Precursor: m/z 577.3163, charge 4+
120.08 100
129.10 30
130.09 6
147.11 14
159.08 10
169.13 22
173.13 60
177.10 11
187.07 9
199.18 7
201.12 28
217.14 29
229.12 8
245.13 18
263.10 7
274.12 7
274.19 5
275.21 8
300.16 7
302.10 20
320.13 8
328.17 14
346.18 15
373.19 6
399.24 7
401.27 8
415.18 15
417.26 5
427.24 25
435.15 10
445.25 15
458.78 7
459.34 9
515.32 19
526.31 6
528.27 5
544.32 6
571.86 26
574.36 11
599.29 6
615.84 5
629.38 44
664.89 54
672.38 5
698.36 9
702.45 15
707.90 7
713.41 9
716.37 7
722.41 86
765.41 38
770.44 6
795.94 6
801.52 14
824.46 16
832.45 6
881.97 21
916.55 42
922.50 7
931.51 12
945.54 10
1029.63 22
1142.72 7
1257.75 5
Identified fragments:
mz,ion
120.08,imm F
129.10,y1-H2O
130.09,y1-NH3
147.11,y1
159.08,internal-DA-CO
173.13,internal-TV-CO
187.07,internal-DA
201.12,internal-TV
217.14,a2
229.12,internal-DL
245.13,b2
263.10,internal-FD
275.21,y2
300.16,internal-ADL
302.10,internal-DAD
320.13,internal-DGF
328.17,b3-H2O
346.18,b3
401.27,y7^2
417.26,a4
427.24,b4-H2O
435.15,internal-DGFD
445.25,b4
458.78,y8^2
515.32,y9^2
526.31,b5-H2O
544.32,b5
571.86,y10^2
574.36,y5
629.38,y11^2
664.89,y12^2
698.36,b7-H2O
702.45,y6
713.41,y13-H2O^2
716.37,b7
722.41,y13^2
795.94,y14^2
801.52,y7
824.46,y15^2
881.97,y16^2
916.55,y8
922.50,y17-H2O^2
931.51,y17^2
1029.63,y9
1142.72,y10
1257.75,y11
Proposed sequence: LMTVVDGFDADLIDVKDLAKK
Reliability: very high
Also possible: none close
Theoretical neutral mass: 2305.2239 Da
Matched intensity: 84%
Backbone bonds with an ion: 17 of 20
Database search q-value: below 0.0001
From protein: Protein translation factor SUI1 homolog (MMP1406, Q6LXE5)
Residues: 39-59
Protein's organism: Methanococcus maripaludis
Precursor neutral mass: 2305.236 Da
Stretches of unproven order: L1-M2, D17-A19

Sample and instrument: Species listed for the study: Nitratidesulfovibrio vulgaris str. Hildenborough and Methanococcus maripaludis S2. Sample conditions: treatment: monoculture; material: whole cells; medium: CCMA medium, anaerobic, 37 °C; time: stationary phase. The sample was digested using trypsin. Instrument = Orbitrap Exploris 480; fragmentation = HCD.